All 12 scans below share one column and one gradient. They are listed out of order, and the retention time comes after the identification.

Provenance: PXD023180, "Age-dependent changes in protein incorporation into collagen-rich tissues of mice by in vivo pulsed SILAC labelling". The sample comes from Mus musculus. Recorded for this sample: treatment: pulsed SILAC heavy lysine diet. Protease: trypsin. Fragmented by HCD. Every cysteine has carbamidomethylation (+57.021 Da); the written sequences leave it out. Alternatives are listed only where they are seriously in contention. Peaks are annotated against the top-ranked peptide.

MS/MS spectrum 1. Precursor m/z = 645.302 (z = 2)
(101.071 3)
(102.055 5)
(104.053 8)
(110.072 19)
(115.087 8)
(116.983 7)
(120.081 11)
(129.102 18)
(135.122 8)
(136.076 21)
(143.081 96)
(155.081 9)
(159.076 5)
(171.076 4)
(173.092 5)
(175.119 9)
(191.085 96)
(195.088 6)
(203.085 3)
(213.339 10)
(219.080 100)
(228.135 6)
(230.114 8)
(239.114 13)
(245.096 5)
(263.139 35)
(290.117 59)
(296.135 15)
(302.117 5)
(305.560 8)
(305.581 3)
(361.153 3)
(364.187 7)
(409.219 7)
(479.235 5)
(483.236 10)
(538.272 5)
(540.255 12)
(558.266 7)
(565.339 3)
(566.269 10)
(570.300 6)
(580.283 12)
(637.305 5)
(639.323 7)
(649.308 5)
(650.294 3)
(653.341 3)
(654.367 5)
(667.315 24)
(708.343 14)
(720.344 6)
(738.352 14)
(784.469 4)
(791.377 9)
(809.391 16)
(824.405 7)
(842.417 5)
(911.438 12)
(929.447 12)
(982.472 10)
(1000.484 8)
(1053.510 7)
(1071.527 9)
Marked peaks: 263.139 (y2 +PF) | 364.187 (y3 +T) | 558.266 (y5 +GH) | 842.417 (y8 +GNL) | 929.447 (y9 +S) | 1000.484 (y10 +A) | 1071.527 (y11 +A) | 219.080 (b2 +SM) | 290.117 (b3 +A) | 361.153 (b4 +A) | 483.236 (y4-H2O) | 540.255 (y5-H2O) | 653.341 (y6-H2O) | 824.405 (y8-H2O) | 911.438 (y9-H2O) | 982.472 (y10-H2O) | 1053.510 (y11-H2O) | 191.085 (a2) | 115.087 (int AA-CO) | 143.081 (int AA) | 159.076 (int AS) | 195.088 (int GH) | 203.085 (int MA) | 228.135 (int NL) | 230.114 (int AAS) | 239.114 (int HT) | 296.135 (int GHT) | 409.219 (int LGHT) | 104.053 (immonium M) | 110.072 (immonium H) | 120.081 (immonium F)
Putative IDs:
#1 SMAASGNLGHTPF (prob. 99%)
RT: 40.6 min

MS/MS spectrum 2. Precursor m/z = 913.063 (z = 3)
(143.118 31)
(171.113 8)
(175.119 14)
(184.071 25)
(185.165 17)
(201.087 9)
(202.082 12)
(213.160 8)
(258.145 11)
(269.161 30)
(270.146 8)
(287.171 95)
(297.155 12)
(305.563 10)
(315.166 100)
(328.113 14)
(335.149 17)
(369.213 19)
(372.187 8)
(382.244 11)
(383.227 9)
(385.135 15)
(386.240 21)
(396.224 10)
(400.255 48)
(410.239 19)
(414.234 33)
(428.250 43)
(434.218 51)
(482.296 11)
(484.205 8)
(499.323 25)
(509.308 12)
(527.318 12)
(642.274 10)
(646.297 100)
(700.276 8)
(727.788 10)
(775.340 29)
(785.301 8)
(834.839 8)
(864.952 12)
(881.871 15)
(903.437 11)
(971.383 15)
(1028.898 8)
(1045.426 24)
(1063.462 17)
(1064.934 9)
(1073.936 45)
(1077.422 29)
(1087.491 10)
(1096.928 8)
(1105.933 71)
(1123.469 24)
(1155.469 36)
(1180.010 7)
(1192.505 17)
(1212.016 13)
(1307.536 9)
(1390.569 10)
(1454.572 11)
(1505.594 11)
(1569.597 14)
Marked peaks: 175.119 (y1 +R) | 335.149 (y2 +C) | 434.218 (y3 +V) | 646.297 (y5 +PD) | 775.340 (y6 +E) | 903.437 (y7 +K) | 1063.462 (y8 +C) | 1192.505 (y9 +E) | 1307.536 (y10 +D) | 1454.572 (y11 +M(+15.99)) | 727.788 (y11++) | 1569.597 (y12 +D) | 785.301 (y12++) | 834.839 (y13++ +V) | 971.383 (y16++ +DSA) | 1028.898 (y17++ +D) | 1077.422 (y18++ +P) | 1105.933 (y19++ +G) | 1155.469 (y20++ +V) | 1212.016 (y21++ +I) | 202.082 (b3 +GSG) | 315.166 (b4 +I) | 428.250 (b5 +I) | 527.318 (b6 +V) | 1390.569 (y11-CH4SO) | 1505.594 (y12-CH4SO) | 1045.426 (y18-CH4SO++) | 1073.936 (y19-CH4SO++) | 1096.928 (y19-H2O++) | 1123.469 (y20-CH4SO++) | 1180.010 (y21-CH4SO++) | 184.071 (b3-H2O) | 297.155 (b4-H2O) | 410.239 (b5-H2O) | 509.308 (b6-H2O) | 287.171 (a4) | 400.255 (a5) | 499.323 (a6) | 143.118 (int GI-CO) | 171.113 (int GI) | 185.165 (int IV-CO) | 213.160 (int IV) | 258.145 (int KE) | 328.113 (int PDD) | 385.135 (int GPDD)
Putative IDs:
#1 GSGIIVGPDDSAVDM(+15.99)DECKEPDVCR (prob. 99%)
RT: 41.3 min

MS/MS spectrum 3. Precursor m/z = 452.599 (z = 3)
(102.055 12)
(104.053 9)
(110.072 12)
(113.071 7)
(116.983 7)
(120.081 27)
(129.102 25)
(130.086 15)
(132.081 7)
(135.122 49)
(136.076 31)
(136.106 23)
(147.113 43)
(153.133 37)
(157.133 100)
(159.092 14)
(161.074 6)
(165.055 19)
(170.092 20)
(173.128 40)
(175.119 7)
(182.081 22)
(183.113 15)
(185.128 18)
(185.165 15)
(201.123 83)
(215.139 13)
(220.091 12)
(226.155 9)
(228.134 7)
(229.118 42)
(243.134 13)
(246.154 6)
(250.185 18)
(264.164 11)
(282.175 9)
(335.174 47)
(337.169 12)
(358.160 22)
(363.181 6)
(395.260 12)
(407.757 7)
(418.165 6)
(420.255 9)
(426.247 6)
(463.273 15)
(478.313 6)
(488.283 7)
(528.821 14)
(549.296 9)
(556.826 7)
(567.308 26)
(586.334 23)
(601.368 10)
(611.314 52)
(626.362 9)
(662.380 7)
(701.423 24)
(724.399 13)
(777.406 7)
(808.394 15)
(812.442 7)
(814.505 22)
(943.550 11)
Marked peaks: 153.133 (y1 +K(+6.02)) | 282.175 (y2 +E) | 395.260 (y3 +I) | 567.308 (y5 +GD) | 701.423 (y6 +K(+6.02)) | 814.505 (y7 +L) | 407.757 (y7++) | 943.550 (y8 +E) | 528.821 (y9++ +L) | 586.334 (y10++ +D) | 185.128 (b2 +AL) | 135.122 (y1-H2O) | 136.106 (y1-NH3) | 264.164 (y2-H2O) | 549.296 (y5-H2O) | 463.273 (y8-H2O++) | 157.133 (a2) | 358.160 (int DLE) | 420.255 (int LK(+6.02)GD) | 102.055 (immonium E)
Putative IDs:
#1 ALDLELK(+6.02)GDIEK(+6.02) (prob. 99%)
RT: 40.9 min

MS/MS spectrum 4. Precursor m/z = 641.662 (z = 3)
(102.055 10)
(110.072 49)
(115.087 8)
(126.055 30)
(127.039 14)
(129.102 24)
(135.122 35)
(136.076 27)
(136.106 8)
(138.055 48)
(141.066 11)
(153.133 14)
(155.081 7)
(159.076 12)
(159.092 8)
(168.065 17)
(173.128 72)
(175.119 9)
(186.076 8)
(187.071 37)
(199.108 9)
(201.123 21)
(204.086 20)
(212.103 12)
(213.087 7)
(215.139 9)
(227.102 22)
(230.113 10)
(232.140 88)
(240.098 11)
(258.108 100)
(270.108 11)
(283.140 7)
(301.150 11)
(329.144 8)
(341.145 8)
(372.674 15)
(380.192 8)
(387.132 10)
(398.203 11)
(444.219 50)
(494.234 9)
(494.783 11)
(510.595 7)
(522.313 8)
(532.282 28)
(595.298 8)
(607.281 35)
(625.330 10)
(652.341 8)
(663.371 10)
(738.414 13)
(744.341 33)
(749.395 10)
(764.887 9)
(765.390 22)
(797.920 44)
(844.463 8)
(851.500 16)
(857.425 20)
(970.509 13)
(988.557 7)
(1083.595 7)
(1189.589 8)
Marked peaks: 175.119 (y1 +R) | 232.140 (y2 +G) | 444.219 (y4 +PD) | 607.281 (y5 +Y) | 744.341 (y6 +H) | 372.674 (y6++) | 857.425 (y7 +L) | 970.509 (y8 +L) | 1083.595 (y9 +L) | 663.371 (y11++ +KN) | 749.395 (y13++ +GD) | 797.920 (y14++ +P) | 187.071 (b2 +AD) | 258.108 (b3 +A) | 329.144 (b4 +A) | 240.098 (b3-H2O) | 159.076 (a2) | 230.113 (a3) | 301.150 (a4) | 155.081 (int PG) | 213.087 (int PD) | 270.108 (int PGD) | 341.145 (int APGD) | 398.203 (int PGDK) | 625.330 (int PGDKNL) | 110.072 (immonium H) | 136.076 (immonium Y)
Putative IDs:
#1 ADAAPGDKNLLLHYPDGR (prob. 99%)
RT: 37.4 min

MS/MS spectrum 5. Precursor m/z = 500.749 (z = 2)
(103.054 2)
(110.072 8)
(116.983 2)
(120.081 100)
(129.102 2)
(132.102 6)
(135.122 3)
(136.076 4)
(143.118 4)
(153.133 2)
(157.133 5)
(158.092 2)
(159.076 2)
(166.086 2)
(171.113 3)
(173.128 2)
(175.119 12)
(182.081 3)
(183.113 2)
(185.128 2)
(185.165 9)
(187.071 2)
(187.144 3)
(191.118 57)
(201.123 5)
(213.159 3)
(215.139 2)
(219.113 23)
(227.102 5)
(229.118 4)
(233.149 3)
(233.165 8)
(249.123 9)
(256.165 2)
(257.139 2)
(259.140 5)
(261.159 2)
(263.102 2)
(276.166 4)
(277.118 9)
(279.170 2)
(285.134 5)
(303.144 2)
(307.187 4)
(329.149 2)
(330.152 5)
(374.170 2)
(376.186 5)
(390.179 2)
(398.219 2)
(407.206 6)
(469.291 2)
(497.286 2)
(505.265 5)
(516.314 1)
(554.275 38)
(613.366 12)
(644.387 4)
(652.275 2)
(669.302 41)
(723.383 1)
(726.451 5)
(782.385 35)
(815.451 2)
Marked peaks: 175.119 (y1 +R) | 276.166 (y2 +T) | 407.206 (y3 +M) | 554.275 (y4 +F) | 669.302 (y5 +D) | 782.385 (y6 +I) | 219.113 (b2 +AF) | 158.092 (y1-NH3) | 259.140 (y2-NH3) | 390.179 (y3-NH3) | 652.275 (y5-NH3) | 191.118 (a2) | 201.123 (int ID-CO) | 229.118 (int ID) | 233.165 (int FI-CO) | 261.159 (int FI) | 263.102 (int DF) | 376.186 (int FID) | 120.081 (immonium F)
Putative IDs:
#1 AFIDFMTR (prob. 99%)
RT: 53.6 min

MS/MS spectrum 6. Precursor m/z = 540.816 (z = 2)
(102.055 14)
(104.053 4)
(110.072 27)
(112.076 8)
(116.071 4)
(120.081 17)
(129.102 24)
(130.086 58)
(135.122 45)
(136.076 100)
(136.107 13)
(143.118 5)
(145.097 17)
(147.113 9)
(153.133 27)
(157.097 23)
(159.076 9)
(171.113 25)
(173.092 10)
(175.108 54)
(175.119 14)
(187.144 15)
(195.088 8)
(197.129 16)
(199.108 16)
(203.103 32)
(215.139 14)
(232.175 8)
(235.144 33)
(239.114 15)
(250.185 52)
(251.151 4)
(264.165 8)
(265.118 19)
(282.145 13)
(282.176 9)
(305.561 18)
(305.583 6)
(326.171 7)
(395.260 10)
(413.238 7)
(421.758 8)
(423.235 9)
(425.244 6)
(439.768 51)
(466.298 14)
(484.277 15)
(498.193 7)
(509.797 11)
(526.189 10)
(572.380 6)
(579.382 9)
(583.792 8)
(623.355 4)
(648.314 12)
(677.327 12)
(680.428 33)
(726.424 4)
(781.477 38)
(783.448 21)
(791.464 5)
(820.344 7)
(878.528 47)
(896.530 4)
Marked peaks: 153.133 (y1 +K(+6.02)) | 282.176 (y2 +E) | 395.260 (y3 +L) | 466.298 (y4 +A) | 579.382 (y5 +L) | 680.428 (y6 +T) | 781.477 (y7 +T) | 878.528 (y8 +P) | 439.768 (y8++) | 203.103 (b2 +TT) | 135.122 (y1-H2O) | 136.107 (y1-NH3) | 264.165 (y2-H2O) | 282.145 (b3-H2O) | 175.108 (a2) | 413.238 (int PTTL) | 484.277 (int PTTLA) | 102.055 (immonium E)
Putative IDs:
#1 TTPTTLALEK(+6.02) (prob. 99%)
RT: 34.9 min

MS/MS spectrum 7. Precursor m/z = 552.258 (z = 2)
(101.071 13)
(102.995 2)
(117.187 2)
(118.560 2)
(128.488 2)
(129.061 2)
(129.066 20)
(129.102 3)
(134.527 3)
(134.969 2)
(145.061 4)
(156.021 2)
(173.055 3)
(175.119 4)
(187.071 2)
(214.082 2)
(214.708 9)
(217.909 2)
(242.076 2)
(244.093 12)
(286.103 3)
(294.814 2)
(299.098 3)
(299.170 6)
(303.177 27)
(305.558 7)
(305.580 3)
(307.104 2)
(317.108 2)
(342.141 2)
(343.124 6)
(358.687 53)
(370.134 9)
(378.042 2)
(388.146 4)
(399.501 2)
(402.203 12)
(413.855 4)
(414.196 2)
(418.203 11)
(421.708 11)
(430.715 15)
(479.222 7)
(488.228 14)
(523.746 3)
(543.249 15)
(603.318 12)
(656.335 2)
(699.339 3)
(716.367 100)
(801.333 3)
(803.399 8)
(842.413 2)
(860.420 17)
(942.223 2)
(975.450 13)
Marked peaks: 175.119 (y1 +R) | 303.177 (y3 +GA) | 418.203 (y4 +D) | 603.318 (y6 +GK) | 716.367 (y7 +P(+15.99)) | 358.687 (y7++) | 803.399 (y8 +S) | 402.203 (y8++) | 860.420 (y9 +G) | 430.715 (y9++) | 975.450 (y10 +D) | 488.228 (y10++) | 523.746 (y11++ +A) | 129.066 (b2 +GA) | 244.093 (b3 +D) | 388.146 (b5 +GS) | 801.333 (b9) | 699.339 (y7-NH3) | 842.413 (y9-H2O) | 421.708 (y9-H2O++) | 479.222 (y10-H2O++) | 370.134 (b5-H2O) | 101.071 (a2) | 543.249 (precursor-H2O++) | 145.061 (int GS) | 173.055 (int DG) | 187.071 (int AD) | 299.170 (int P(+15.99)GK) | 414.196 (int P(+15.99)GKD)
Putative IDs:
#1 GADGSP(+15.99)GKDGAR (prob. 90%)
RT: 18.0 min

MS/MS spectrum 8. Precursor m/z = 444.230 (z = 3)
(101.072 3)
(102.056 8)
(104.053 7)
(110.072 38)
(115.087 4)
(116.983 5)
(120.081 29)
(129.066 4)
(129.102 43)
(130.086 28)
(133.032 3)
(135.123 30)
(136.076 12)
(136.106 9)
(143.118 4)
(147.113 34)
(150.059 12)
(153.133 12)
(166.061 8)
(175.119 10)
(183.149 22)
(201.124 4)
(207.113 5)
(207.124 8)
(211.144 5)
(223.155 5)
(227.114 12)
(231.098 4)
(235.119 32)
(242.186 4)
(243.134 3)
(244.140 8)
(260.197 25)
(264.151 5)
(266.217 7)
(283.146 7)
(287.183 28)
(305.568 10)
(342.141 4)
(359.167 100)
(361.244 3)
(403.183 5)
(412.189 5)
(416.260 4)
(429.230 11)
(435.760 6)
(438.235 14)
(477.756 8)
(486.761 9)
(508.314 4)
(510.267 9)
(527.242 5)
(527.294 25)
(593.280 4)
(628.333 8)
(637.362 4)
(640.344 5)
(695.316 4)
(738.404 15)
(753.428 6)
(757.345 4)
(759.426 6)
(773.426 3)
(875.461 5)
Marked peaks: 147.113 (y1 +K) | 260.197 (y2 +L) | 361.244 (y3 +T) | 508.314 (y4 +F) | 637.362 (y5 +E) | 738.404 (y6 +T) | 875.461 (y7 +H) | 438.235 (y7++) | 486.761 (y8++ +P) | 244.140 (b2 +SR) | 359.167 (b3 +D) | 593.280 (b5 +PH) | 412.189 (b7++ +TE) | 129.102 (y1-H2O) | 130.086 (y1-NH3) | 242.186 (y2-H2O) | 429.230 (y7-H2O++) | 477.756 (y8-H2O++) | 227.114 (b2-NH3) | 342.141 (b3-NH3) | 403.183 (b7-H2O++) | 527.242 (b9-H2O++) | 207.124 (int PH-CO) | 231.098 (int TE) | 235.119 (int PH) | 102.056 (immonium E) | 110.072 (immonium H) | 120.081 (immonium F)
Putative IDs:
#1 SRDPHTEFTLK (prob. 99%)
RT: 27.8 min

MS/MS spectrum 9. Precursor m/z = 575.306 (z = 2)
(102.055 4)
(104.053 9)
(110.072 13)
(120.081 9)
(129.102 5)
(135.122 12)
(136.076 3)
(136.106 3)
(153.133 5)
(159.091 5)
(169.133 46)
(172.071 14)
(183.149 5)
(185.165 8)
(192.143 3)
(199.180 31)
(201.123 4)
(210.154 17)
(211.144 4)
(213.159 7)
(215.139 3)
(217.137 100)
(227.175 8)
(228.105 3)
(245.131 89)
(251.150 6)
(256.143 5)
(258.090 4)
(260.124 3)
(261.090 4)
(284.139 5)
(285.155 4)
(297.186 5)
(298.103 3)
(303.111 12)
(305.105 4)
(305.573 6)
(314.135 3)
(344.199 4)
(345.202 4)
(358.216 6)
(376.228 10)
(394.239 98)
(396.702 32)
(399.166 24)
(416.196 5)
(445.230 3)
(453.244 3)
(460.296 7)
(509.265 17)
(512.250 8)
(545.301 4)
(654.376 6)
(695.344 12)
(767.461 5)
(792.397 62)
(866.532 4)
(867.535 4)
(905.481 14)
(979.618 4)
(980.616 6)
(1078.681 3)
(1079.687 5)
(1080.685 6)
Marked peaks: 153.133 (y1 +K(+6.02)) | 210.154 (y2 +G) | 297.186 (y3 +S) | 394.239 (y4 +P) | 509.265 (y5 +D) | 695.344 (y6 +W) | 792.397 (y7 +P) | 396.702 (y7++) | 905.481 (y8 +L) | 453.244 (y8++) | 245.131 (b2 +IM) | 358.216 (b3 +L) | 135.122 (y1-H2O) | 136.106 (y1-NH3) | 192.143 (y2-H2O) | 376.228 (y4-H2O) | 217.137 (a2) | 183.149 (int LP-CO) | 211.144 (int LP) | 256.143 (int PW-CO) | 284.139 (int PW) | 399.166 (int PWD) | 512.250 (int LPWD) | 104.053 (immonium M) | 159.091 (immonium W)
Putative IDs:
#1 IMLPWDPSGK(+6.02) (prob. 99%)
RT: 56.1 min

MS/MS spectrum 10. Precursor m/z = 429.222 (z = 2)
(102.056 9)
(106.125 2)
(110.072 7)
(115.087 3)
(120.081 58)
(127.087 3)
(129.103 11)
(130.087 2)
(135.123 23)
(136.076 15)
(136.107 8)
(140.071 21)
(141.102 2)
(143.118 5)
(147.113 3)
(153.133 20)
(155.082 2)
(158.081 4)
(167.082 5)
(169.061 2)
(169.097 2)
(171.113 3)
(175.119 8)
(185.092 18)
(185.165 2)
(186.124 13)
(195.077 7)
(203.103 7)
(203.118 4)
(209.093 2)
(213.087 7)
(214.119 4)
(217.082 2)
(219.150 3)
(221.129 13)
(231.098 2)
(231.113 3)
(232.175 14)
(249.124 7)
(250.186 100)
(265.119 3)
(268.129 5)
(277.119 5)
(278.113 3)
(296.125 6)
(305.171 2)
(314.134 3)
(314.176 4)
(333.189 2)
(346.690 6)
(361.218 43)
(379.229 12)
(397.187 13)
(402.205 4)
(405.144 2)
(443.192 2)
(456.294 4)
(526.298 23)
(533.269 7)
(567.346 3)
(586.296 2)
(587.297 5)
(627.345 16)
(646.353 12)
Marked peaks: 153.133 (y1 +K(+6.02)) | 250.186 (y2 +P) | 379.229 (y3 +E) | 526.298 (y4 +F) | 627.345 (y5 +T) | 314.176 (y5++) | 231.098 (b2 +ET) | 135.123 (y1-H2O) | 136.107 (y1-NH3) | 232.175 (y2-H2O) | 361.218 (y3-H2O) | 305.171 (y5-H2O++) | 213.087 (b2-H2O) | 314.134 (b3-H2O) | 102.056 (a1) | 203.103 (a2) | 221.129 (int TF-CO) | 231.113 (int TF-H2O) | 249.124 (int TF) | 277.119 (int FE) | 120.081 (immonium F)
Putative IDs:
#1 ETTFEPK(+6.02) (prob. 99%)
RT: 26.6 min

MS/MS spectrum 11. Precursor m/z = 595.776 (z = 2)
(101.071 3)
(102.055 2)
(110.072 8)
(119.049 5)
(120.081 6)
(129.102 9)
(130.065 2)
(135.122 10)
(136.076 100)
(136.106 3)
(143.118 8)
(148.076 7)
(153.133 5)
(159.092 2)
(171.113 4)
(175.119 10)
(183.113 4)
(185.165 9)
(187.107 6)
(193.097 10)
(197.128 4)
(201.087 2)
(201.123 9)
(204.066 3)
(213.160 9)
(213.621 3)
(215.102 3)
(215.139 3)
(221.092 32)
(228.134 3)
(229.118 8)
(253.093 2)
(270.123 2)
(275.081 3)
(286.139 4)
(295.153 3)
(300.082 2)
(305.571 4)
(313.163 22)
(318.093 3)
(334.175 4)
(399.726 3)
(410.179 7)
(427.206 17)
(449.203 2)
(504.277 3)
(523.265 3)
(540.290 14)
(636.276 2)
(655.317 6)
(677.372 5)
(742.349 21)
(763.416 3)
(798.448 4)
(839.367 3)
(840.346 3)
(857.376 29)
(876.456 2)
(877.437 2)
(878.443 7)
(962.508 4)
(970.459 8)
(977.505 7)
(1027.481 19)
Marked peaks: 153.133 (y1 +K(+6.02)) | 313.163 (y2 +C) | 427.206 (y3 +N) | 540.290 (y4 +L) | 655.317 (y5 +D) | 742.349 (y6 +S) | 857.376 (y7 +D) | 970.459 (y8 +L) | 1027.481 (y9 +G) | 221.092 (b2 +YG) | 334.175 (b3 +L) | 449.203 (b4 +D) | 135.122 (y1-H2O) | 136.106 (y1-NH3) | 295.153 (y2-H2O) | 410.179 (y3-NH3) | 523.265 (y4-NH3) | 839.367 (y7-H2O) | 840.346 (y7-NH3) | 193.097 (a2) | 143.118 (int GL-CO) | 171.113 (int GL) | 201.123 (int LD-CO) | 228.134 (int LN) | 229.118 (int LD) | 275.081 (int NC) | 286.139 (int GLD) | 300.082 (int DSD-H2O) | 318.093 (int DSD) | 136.076 (immonium Y)
Putative IDs:
#1 YGLDSDLNCK(+6.02) (prob. 99%)
RT: 35.7 min

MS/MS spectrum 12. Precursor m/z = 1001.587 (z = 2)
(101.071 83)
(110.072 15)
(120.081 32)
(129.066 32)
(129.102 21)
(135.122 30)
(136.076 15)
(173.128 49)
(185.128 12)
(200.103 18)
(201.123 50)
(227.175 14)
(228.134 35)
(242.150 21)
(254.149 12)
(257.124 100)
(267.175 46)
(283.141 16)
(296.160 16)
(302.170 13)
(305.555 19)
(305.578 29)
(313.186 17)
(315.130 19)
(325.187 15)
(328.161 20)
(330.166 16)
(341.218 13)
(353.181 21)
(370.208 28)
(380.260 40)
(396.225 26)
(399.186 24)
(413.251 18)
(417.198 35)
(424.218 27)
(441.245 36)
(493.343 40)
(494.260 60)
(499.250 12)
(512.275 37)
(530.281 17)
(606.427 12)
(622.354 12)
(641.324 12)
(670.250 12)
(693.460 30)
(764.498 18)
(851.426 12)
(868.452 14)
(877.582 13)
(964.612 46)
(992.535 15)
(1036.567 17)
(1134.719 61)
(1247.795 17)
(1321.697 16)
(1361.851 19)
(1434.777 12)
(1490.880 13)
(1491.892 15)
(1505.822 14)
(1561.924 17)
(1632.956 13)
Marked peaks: 267.175 (y2 +NK(+6.02)) | 380.260 (y3 +L) | 493.343 (y4 +L) | 606.427 (y5 +L) | 693.460 (y6 +S) | 764.498 (y7 +A) | 877.582 (y8 +L) | 964.612 (y9 +S) | 1134.719 (y11 +GI) | 1247.795 (y12 +L) | 1361.851 (y13 +N) | 1490.880 (y14 +E) | 1561.924 (y15 +A) | 1632.956 (y16 +A) | 129.066 (b2 +GA) | 257.124 (b3 +Q) | 370.208 (b4 +L) | 441.245 (b5 +A) | 641.324 (b7 +AE) | 868.452 (b9 +NL) | 135.122 (y1-H2O) | 353.181 (b4-NH3) | 424.218 (b5-NH3) | 851.426 (b9-NH3) | 101.071 (a2) | 413.251 (a5) | 173.128 (int IS-CO) | 185.128 (int LA) | 200.103 (int AQ) | 201.123 (int IS) | 227.175 (int LL) | 228.134 (int NL) | 242.150 (int QL) | 313.186 (int AQL) | 315.130 (int AEN) | 341.218 (int LLN) | 1491.892 (y14 iso1)
Putative IDs:
#1 GAQLAAENLGISLASLLLNK(+6.02) (prob. 99%)
RT: 76.6 min